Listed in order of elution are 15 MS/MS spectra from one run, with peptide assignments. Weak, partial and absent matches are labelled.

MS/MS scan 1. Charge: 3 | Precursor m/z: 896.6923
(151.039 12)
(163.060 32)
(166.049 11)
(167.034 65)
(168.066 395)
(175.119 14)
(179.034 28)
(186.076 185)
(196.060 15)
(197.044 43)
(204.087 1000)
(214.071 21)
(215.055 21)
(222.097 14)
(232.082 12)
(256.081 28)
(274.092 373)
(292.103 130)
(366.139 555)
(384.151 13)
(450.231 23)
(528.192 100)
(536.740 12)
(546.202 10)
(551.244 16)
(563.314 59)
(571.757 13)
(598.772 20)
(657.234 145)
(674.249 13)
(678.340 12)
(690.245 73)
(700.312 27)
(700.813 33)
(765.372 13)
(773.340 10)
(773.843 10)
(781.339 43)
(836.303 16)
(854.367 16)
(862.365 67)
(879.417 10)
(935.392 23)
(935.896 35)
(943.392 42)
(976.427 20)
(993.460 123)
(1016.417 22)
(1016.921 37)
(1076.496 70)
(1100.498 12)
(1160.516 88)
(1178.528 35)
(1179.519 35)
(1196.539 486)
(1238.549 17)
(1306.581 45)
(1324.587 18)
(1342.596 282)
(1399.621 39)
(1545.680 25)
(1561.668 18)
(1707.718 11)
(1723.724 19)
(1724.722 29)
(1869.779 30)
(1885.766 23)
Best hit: N[Glycan:HexNAc3Hex4Fuc1NeuAc1]NSDISSTR
Estimated probability: 0.90
Runners-up: none
Fragment ions: 168.066 = oxonium HexNAc-2H2O, 175.119 = y1, 186.076 = oxonium HexNAc-H2O, 204.087 = oxonium HexNAc, 274.092 = oxonium NeuAc-H2O, 292.103 = oxonium NeuAc, 366.139 = oxonium HexHexNAc, 450.231 = y4, 528.192 = oxonium Hex2HexNAc, 563.314 = y5, 598.772 = Y1++, 657.234 = oxonium HexHexNAcNeuAc, 678.340 = y6, 700.312 = Y2++, 700.813 = Y2++ isotope, 765.372 = y7, 773.340 = Y2+Fuc++, 773.843 = Y2+Fuc++ isotope, 781.339 = Y3++, 862.365 = Y4++, 879.417 = y8, 943.392 = Y5++, 993.460 = Y0, 1196.539 = Y1, 1342.596 = Y1+Fuc, 1399.621 = Y2, 1545.680 = Y2+Fuc, 1561.668 = Y3, 1723.724 = Y4, 1724.722 = Y4 isotope, 1885.766 = Y5

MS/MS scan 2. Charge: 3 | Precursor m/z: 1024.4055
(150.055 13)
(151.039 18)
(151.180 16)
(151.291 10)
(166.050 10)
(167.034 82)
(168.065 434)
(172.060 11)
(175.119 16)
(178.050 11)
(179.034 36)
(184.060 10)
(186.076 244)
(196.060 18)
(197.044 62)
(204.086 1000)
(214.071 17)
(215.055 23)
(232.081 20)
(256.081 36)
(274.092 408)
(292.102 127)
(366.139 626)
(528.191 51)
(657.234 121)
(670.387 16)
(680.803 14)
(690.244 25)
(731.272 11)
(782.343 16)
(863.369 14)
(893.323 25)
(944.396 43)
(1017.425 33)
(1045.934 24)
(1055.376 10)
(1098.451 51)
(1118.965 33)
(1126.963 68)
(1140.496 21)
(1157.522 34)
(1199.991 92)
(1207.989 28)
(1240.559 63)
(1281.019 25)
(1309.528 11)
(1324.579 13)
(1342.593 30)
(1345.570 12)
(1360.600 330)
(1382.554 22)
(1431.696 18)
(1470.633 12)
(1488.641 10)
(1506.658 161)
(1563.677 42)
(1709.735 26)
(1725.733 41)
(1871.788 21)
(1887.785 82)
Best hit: unassigned

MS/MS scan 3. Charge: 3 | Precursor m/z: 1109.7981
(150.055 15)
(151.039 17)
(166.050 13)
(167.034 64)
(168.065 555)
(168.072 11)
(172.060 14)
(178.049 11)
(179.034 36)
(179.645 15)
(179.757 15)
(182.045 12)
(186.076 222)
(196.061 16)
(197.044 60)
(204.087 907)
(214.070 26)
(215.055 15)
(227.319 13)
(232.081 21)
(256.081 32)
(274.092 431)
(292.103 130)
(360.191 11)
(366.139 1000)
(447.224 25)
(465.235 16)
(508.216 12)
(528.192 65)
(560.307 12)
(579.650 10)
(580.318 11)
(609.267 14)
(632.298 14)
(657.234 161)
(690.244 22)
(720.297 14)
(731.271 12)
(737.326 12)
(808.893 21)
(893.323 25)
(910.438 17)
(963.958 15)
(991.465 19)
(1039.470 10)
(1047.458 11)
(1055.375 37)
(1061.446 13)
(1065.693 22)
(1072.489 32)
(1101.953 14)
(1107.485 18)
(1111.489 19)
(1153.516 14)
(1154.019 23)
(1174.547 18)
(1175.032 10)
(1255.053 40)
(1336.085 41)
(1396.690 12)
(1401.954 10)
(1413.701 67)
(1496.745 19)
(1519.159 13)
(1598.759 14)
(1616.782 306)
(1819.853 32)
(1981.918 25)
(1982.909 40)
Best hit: ITYSIVQTN[Glycan:HexNAc4Hex5NeuAc1]C[Carbamidomethyl]SK
Estimated probability: 0.90
Runners-up: none
Fragment ions: 168.065 = oxonium HexNAc-2H2O, 186.076 = oxonium HexNAc-H2O, 204.087 = oxonium HexNAc, 274.092 = oxonium NeuAc-H2O, 292.103 = oxonium NeuAc, 360.191 = b3-H2O, 366.139 = oxonium HexHexNAc, 447.224 = b4-H2O, 465.235 = b4, 508.216 = y4, 528.192 = oxonium Hex2HexNAc, 560.307 = b5-H2O, 609.267 = y5, 657.234 = oxonium HexHexNAcNeuAc, 720.297 = y6-NH3, 737.326 = y6, 808.893 = Y1++, 910.438 = Y2++, 991.465 = Y3++, 1072.489 = Y4++, 1153.516 = Y5++, 1154.019 = Y5++ isotope, 1413.701 = Y0, 1616.782 = Y1, 1819.853 = Y2, 1981.918 = Y3, 1982.909 = Y3 isotope

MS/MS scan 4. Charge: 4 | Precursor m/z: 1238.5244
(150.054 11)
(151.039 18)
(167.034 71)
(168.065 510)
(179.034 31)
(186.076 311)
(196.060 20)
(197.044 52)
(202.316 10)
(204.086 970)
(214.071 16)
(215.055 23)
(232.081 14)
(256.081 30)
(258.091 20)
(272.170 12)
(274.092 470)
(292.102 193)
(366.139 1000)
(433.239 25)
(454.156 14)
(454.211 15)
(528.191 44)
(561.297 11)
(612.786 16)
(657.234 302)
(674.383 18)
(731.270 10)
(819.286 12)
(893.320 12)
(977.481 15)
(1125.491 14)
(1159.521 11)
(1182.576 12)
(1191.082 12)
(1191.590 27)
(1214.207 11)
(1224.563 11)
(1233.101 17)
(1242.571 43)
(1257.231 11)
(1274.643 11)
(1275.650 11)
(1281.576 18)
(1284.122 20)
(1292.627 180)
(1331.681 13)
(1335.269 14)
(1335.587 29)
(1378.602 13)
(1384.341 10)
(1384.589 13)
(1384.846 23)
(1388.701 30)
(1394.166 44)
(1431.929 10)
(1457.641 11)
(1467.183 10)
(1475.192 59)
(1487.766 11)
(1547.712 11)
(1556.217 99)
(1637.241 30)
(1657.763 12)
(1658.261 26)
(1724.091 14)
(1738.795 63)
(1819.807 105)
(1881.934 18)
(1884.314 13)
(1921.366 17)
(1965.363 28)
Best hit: NN[Glycan:HexNAc5Hex6NeuAc2]ATVHEQVGGPSLTSDLQAQSK
Estimated probability: 0.90
Runners-up: none
Fragment ions: 168.065 = oxonium HexNAc-2H2O, 186.076 = oxonium HexNAc-H2O, 204.086 = oxonium HexNAc, 274.092 = oxonium NeuAc-H2O, 292.102 = oxonium NeuAc, 366.139 = oxonium HexHexNAc, 433.239 = y4, 528.191 = oxonium Hex2HexNAc, 561.297 = y5, 657.234 = oxonium HexHexNAcNeuAc, 674.383 = y6, 977.481 = y9, 1191.082 = Y0++, 1191.590 = Y0++ isotope, 1274.643 = y12, 1275.650 = y12 isotope, 1292.627 = Y1++, 1331.681 = y13, 1388.701 = y14, 1394.166 = Y2++, 1475.192 = Y3++, 1487.766 = y15, 1556.217 = Y4++, 1637.241 = Y5++, 1881.934 = y18

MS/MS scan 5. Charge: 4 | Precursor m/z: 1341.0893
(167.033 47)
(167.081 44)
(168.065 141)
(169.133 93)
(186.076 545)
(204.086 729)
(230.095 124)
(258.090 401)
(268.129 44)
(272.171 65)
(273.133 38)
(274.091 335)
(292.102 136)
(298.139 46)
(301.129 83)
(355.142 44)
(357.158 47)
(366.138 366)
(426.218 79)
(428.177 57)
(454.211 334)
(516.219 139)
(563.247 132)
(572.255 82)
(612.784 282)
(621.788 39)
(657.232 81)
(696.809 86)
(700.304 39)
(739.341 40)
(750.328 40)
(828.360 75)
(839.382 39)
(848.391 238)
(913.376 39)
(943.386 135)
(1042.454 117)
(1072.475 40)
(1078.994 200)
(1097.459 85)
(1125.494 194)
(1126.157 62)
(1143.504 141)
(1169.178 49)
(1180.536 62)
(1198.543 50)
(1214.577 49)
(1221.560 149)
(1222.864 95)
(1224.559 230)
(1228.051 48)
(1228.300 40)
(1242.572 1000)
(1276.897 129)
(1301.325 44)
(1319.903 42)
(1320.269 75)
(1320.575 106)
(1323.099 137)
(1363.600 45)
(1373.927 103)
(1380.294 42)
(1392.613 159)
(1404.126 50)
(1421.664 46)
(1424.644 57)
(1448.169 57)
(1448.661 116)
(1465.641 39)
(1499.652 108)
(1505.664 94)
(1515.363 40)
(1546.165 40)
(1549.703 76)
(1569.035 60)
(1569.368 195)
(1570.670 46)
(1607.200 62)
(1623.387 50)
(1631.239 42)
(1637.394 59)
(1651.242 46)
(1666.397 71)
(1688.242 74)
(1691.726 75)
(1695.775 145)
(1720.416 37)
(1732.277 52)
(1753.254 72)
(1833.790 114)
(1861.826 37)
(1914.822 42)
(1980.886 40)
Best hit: no confident match

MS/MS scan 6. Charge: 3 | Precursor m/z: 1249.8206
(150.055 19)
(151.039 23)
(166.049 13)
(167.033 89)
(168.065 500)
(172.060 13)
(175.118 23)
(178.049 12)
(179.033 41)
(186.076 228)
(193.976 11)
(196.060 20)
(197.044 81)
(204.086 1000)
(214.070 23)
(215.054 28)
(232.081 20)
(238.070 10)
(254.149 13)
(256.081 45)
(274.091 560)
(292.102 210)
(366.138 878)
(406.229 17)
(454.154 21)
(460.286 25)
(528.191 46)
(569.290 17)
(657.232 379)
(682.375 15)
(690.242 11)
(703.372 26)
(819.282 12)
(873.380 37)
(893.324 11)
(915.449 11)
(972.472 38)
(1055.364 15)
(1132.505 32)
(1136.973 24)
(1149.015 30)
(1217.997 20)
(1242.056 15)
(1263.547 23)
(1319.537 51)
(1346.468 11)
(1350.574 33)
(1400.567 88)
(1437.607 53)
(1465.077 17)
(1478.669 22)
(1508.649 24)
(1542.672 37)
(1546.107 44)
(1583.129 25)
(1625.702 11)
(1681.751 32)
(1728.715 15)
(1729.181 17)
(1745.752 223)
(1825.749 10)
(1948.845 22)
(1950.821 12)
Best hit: YDFN[Glycan:HexNAc4Hex5NeuAc2]SSM[Oxidation]LYSTAK
Estimated probability: 0.90
Runners-up: none
Fragment ions: 168.065 = oxonium HexNAc-2H2O, 186.076 = oxonium HexNAc-H2O, 204.086 = oxonium HexNAc, 274.091 = oxonium NeuAc-H2O, 292.102 = oxonium NeuAc, 366.138 = oxonium HexHexNAc, 406.229 = y4, 528.191 = oxonium Hex2HexNAc, 569.290 = y5, 657.232 = oxonium HexHexNAcNeuAc, 682.375 = y6, 873.380 = Y1++, 1136.973 = Y4++, 1217.997 = Y5++, 1542.672 = Y0, 1745.752 = Y1, 1948.845 = Y2

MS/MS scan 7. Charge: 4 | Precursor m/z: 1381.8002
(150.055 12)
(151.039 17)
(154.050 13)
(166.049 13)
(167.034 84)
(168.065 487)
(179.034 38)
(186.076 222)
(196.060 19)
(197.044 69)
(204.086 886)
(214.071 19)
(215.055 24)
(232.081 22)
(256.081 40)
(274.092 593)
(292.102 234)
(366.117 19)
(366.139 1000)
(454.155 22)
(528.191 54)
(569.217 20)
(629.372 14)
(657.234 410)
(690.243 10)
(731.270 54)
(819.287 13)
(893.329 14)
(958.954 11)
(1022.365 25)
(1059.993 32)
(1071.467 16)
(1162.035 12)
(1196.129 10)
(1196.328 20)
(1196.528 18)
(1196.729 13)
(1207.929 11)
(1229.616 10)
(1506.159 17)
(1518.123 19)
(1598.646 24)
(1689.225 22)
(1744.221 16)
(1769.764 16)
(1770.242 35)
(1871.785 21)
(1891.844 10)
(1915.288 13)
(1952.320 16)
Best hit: unassigned

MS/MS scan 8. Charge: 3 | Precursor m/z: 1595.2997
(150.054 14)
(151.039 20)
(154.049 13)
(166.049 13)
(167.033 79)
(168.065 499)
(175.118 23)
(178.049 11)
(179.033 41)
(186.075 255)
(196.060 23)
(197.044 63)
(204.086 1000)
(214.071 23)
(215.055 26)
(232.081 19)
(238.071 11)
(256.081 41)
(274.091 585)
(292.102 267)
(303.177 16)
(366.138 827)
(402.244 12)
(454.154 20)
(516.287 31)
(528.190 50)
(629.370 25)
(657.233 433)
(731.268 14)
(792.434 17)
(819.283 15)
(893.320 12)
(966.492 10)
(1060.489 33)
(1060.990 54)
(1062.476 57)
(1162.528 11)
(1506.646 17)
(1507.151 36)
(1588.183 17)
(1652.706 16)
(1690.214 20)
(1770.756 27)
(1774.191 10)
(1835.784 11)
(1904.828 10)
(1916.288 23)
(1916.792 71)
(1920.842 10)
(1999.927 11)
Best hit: no peptide assigned

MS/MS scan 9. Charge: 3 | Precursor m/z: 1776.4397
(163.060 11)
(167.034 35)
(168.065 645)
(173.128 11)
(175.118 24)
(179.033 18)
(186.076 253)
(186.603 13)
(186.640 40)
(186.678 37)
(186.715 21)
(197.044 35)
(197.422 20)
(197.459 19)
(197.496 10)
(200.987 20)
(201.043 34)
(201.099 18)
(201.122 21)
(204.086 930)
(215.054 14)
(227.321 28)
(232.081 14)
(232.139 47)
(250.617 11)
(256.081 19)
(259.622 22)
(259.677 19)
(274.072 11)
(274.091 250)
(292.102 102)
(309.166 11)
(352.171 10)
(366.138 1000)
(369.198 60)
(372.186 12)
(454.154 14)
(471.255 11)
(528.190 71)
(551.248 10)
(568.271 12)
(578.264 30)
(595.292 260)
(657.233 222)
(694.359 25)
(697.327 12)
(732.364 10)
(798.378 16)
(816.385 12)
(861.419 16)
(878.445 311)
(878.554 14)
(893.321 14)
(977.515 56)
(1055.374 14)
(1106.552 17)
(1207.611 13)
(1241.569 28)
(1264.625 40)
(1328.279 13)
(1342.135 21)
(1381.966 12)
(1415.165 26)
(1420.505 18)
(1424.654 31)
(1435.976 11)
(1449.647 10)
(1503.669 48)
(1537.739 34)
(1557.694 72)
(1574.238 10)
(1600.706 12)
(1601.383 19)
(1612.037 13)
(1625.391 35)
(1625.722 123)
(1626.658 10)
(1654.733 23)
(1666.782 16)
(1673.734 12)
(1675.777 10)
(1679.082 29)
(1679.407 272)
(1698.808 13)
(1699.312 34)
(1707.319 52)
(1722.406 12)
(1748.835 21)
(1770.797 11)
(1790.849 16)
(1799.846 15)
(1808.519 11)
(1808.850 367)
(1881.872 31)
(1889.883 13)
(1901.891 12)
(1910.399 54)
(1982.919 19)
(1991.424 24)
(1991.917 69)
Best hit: SLGNVNFTVSAEALESQELC[Carbamidomethyl]GTEVPSVPEHGR carrying about 1914 Da of N-glycan of unsettled composition
Estimated probability: 0.90
Runners-up: none
Fragment ions: 168.065 = oxonium HexNAc-2H2O, 173.128 = a2, 175.118 = y1, 186.076 = oxonium HexNAc-H2O, 201.122 = b2, 204.086 = oxonium HexNAc, 232.139 = y2, 274.091 = oxonium NeuAc-H2O, 292.102 = oxonium NeuAc, 352.171 = y3-NH3, 366.138 = oxonium HexHexNAc, 369.198 = y3, 372.186 = b4, 471.255 = b5, 528.190 = oxonium Hex2HexNAc, 568.271 = b6-NH3, 578.264 = y5-NH3, 595.292 = y5, 657.233 = oxonium HexHexNAcNeuAc, 694.359 = y6, 732.364 = b7, 816.385 = b8-NH3, 861.419 = y8-NH3, 878.445 = y8, 977.515 = y9, 1106.552 = y10, 1207.611 = y11, 1241.569 = y23++, 1264.625 = y12, 1381.966 = Y4+++, 1415.165 = y26++, 1424.654 = y13, 1435.976 = Y5+++, 1537.739 = y14, 1666.782 = y15, 1707.319 = Y0++, 1808.850 = Y1++, 1881.872 = y17, 1910.399 = Y2++, 1991.424 = Y3++, 1991.917 = Y3++ isotope

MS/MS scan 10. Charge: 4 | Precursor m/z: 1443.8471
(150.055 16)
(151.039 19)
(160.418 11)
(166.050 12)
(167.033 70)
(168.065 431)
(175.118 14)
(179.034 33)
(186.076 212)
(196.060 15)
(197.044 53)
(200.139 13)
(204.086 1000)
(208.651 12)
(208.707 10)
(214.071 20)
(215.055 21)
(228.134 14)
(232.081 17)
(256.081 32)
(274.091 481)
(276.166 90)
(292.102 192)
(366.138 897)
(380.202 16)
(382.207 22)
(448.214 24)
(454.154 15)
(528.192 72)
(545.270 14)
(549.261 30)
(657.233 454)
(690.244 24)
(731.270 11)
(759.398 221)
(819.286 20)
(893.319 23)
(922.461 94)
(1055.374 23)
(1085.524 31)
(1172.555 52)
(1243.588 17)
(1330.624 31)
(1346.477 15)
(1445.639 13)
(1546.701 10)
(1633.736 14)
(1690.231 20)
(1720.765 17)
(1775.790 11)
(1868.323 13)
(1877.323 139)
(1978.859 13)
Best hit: QVFPGLNYC[Carbamidomethyl]TSGAYSNASSTDSASYYPLTGDTR carrying about 2222 Da of N-glycan of unsettled composition
Estimated probability: 0.90
Runners-up: none
Fragment ions: 168.065 = oxonium HexNAc-2H2O, 175.118 = y1, 186.076 = oxonium HexNAc-H2O, 200.139 = a2, 204.086 = oxonium HexNAc, 228.134 = b2, 274.091 = oxonium NeuAc-H2O, 276.166 = y2, 292.102 = oxonium NeuAc, 366.138 = oxonium HexHexNAc, 380.202 = y7++, 382.207 = internal PGLN, 448.214 = y4, 528.192 = oxonium Hex2HexNAc, 545.270 = internal PGLNY, 549.261 = y5, 657.233 = oxonium HexHexNAcNeuAc, 759.398 = y7, 922.461 = y8, 1085.524 = y9, 1172.555 = y10, 1243.588 = y11, 1330.624 = y12, 1445.639 = y13, 1546.701 = y14, 1633.736 = y15, 1720.765 = y16, 1775.790 = Y0++, 1877.323 = Y1++, 1978.859 = Y2++

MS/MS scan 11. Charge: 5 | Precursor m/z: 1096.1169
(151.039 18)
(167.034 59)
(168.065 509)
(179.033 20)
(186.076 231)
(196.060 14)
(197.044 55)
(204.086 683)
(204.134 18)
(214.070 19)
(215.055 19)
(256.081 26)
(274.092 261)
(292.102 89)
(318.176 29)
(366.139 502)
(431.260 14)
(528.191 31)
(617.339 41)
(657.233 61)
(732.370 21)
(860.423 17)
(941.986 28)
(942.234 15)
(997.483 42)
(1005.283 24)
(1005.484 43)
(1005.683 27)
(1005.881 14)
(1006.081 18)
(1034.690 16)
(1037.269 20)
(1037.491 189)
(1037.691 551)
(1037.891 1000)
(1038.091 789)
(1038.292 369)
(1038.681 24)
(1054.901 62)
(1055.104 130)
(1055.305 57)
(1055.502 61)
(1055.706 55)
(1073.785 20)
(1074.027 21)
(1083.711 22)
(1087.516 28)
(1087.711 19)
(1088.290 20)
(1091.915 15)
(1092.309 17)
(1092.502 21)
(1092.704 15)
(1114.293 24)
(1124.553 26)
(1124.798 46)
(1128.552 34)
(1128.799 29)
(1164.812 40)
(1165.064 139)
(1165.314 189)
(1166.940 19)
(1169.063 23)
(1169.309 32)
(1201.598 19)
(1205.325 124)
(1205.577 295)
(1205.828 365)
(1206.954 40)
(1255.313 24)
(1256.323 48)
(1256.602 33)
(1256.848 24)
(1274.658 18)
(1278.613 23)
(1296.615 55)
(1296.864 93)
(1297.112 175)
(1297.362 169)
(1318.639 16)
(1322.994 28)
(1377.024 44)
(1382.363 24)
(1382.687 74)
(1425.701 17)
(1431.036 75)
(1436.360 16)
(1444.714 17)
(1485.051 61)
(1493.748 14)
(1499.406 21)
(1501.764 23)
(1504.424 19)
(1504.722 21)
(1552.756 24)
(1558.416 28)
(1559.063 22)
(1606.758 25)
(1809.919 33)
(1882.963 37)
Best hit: TKPREEQFN[Glycan:HexNAc4Hex5Fuc1NeuAc1]STFRVVSVLTVVHQDWLNGK as its M+2 isotope
Estimated probability: 0.90
Runners-up: none
Fragment ions: 168.065 = oxonium HexNAc-2H2O, 186.076 = oxonium HexNAc-H2O, 204.086 = oxonium HexNAc, 204.134 = y2, 274.092 = oxonium NeuAc-H2O, 292.102 = oxonium NeuAc, 318.176 = y3, 366.139 = oxonium HexHexNAc, 431.260 = y4, 528.191 = oxonium Hex2HexNAc, 617.339 = y5, 657.233 = oxonium HexHexNAcNeuAc, 732.370 = y6, 860.423 = y7, 997.483 = y8, 1255.313 = Y1+Fuc+++, 1318.639 = b11, 1322.994 = Y2+Fuc+++, 1382.363 = Y4+++, 1382.687 = Y4+++ isotope, 1436.360 = Y5+++

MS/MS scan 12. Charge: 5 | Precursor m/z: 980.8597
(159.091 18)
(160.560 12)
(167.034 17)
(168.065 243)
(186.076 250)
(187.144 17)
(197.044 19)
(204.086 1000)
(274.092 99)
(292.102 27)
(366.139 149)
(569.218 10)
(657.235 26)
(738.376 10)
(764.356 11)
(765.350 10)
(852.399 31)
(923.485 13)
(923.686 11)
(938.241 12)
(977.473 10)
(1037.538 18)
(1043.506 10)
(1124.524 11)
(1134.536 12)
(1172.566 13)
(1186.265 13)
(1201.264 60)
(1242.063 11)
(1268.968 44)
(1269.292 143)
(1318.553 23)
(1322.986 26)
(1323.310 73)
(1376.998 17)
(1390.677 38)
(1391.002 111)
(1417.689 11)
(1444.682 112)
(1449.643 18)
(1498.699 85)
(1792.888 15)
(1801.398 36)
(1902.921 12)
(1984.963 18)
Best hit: no reliable match

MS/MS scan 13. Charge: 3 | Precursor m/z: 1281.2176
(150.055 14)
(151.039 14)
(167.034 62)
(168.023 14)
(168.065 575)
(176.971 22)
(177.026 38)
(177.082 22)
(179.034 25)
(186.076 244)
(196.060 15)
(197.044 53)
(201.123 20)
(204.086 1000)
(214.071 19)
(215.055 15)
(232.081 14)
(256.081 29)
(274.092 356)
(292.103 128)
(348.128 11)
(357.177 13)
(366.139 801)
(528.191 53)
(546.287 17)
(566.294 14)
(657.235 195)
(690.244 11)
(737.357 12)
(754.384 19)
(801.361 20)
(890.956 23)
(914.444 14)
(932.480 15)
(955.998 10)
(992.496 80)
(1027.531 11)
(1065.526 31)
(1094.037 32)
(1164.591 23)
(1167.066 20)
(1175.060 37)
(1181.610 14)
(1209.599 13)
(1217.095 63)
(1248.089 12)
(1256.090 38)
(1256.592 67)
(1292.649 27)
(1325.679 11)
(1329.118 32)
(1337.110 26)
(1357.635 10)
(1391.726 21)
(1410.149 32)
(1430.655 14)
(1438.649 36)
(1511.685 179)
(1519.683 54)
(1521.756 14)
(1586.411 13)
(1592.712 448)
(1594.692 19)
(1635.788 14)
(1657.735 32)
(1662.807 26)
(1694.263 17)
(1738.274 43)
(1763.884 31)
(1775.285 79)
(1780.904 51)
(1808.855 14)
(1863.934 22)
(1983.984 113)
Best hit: DLQSLEDILHQVEN[Glycan:HexNAc4Hex5Fuc1NeuAc1]K as its M+1 isotope
Estimated probability: 0.90
Runners-up: none
Fragment ions: 168.065 = oxonium HexNAc-2H2O, 186.076 = oxonium HexNAc-H2O, 201.123 = a2, 204.086 = oxonium HexNAc, 274.092 = oxonium NeuAc-H2O, 292.103 = oxonium NeuAc, 357.177 = b3, 366.139 = oxonium HexHexNAc, 528.191 = oxonium Hex2HexNAc, 657.235 = oxonium HexHexNAcNeuAc, 737.357 = y6-NH3, 754.384 = y6, 801.361 = b7, 890.956 = Y0++, 914.444 = b8, 992.496 = Y1++, 1027.531 = b9, 1065.526 = Y1+Fuc++, 1094.037 = Y2++, 1164.591 = b10, 1167.066 = Y2+Fuc++, 1175.060 = Y3++, 1256.090 = Y4++, 1256.592 = Y4++ isotope, 1292.649 = b11, 1337.110 = Y5++, 1391.726 = b12, 1780.904 = Y0, 1983.984 = Y1

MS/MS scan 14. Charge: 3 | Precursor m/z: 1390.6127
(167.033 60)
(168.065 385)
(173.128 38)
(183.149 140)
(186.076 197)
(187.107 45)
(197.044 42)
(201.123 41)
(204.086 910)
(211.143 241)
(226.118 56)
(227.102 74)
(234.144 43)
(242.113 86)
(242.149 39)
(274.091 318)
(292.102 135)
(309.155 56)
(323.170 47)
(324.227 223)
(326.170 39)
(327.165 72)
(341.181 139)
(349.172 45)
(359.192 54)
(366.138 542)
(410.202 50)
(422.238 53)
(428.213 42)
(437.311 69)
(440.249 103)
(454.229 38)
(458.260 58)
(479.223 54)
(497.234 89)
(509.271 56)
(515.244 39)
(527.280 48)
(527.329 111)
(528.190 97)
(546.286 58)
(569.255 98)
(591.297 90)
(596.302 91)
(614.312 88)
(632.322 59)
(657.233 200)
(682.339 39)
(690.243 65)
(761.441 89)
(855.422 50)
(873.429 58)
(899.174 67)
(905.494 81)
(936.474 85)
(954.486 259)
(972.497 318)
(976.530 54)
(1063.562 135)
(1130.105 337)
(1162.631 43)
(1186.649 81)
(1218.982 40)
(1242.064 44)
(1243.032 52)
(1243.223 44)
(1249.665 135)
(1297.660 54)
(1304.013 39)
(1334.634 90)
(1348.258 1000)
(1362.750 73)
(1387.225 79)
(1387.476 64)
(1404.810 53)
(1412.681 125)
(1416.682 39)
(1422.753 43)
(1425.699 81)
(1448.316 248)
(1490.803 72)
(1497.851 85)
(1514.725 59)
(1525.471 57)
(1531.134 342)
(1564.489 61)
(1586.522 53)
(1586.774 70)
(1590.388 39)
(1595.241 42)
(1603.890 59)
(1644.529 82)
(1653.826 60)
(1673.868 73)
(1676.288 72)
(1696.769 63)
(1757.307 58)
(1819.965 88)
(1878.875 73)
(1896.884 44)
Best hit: unknown

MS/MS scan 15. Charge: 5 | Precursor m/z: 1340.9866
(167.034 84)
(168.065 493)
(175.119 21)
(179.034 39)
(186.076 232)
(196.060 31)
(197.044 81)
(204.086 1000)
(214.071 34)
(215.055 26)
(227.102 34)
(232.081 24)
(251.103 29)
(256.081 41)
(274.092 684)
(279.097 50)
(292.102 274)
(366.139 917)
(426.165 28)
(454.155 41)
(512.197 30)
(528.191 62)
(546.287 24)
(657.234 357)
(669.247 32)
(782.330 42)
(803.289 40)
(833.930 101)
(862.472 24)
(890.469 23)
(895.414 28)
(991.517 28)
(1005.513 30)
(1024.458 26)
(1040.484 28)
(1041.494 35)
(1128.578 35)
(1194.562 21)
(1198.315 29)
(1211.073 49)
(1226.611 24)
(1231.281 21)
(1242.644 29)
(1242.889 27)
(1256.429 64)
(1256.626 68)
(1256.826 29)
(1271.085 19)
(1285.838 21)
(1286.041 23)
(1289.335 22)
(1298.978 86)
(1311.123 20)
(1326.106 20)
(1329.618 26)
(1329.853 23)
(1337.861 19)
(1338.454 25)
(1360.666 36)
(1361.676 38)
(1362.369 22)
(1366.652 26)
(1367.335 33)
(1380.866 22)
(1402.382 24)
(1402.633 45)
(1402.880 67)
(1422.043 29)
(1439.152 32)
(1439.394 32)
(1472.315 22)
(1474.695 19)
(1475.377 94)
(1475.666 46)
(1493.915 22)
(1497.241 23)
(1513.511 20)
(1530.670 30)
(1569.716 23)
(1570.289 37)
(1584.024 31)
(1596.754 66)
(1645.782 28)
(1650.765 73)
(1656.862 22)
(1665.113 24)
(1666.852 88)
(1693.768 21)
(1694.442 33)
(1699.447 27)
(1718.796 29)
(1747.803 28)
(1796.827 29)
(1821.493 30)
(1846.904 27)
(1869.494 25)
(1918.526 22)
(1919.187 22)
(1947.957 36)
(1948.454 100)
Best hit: ADTHDEILEGLNFN[Glycan:HexNAc5Hex6Fuc1NeuAc3]LTEIPEAQIHEGFQELLR as its M+2 isotope
Estimated probability: 0.90
Runners-up: none
Fragment ions: 168.065 = oxonium HexNAc-2H2O, 175.119 = y1, 186.076 = oxonium HexNAc-H2O, 204.086 = oxonium HexNAc, 227.102 = internal PE, 274.092 = oxonium NeuAc-H2O, 292.102 = oxonium NeuAc, 366.139 = oxonium HexHexNAc, 512.197 = oxonium HexHexNAcFuc, 528.191 = oxonium Hex2HexNAc, 657.234 = oxonium HexHexNAcNeuAc, 669.247 = b6, 782.330 = b7, 833.930 = y14++, 862.472 = y7, 890.469 = y15++, 895.414 = b8, 991.517 = y8, 1005.513 = y17++, 1024.458 = b9, 1128.578 = y9, 1194.562 = b11, 1231.281 = Y0+++, 1298.978 = Y1+++, 1366.652 = Y2+++, 1474.695 = Y4+++, 1569.716 = b14, 1666.852 = y14, 1947.957 = Y1++, 1948.454 = Y1++ isotope

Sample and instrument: Sample conditions: material: plasma. The digest was prepared with trypsin. The fragmentation method was HCD.